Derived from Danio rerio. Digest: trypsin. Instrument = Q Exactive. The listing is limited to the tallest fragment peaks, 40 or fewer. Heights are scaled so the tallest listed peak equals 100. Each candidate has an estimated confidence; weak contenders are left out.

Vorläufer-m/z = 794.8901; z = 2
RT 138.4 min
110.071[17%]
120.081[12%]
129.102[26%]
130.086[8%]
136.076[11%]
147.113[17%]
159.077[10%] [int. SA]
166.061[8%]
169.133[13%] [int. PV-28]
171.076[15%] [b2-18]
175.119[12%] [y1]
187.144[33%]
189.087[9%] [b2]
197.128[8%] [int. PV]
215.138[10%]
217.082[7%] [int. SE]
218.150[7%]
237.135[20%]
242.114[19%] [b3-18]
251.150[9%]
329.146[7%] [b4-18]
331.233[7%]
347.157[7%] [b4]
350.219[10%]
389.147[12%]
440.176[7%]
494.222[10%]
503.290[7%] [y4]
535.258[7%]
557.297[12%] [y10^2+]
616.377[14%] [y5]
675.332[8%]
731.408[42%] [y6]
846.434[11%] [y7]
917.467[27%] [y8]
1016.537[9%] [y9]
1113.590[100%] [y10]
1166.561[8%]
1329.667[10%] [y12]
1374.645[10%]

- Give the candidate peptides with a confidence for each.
  TSASEPVADDLSLQR (prob. 90%)

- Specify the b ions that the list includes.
  b2 and b4.

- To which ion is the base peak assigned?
  The ion observed at m/z 1113.590 is y10. It represents the last 10 residues (PVADDLSLQR), charge 1+.

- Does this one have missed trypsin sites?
  There are none.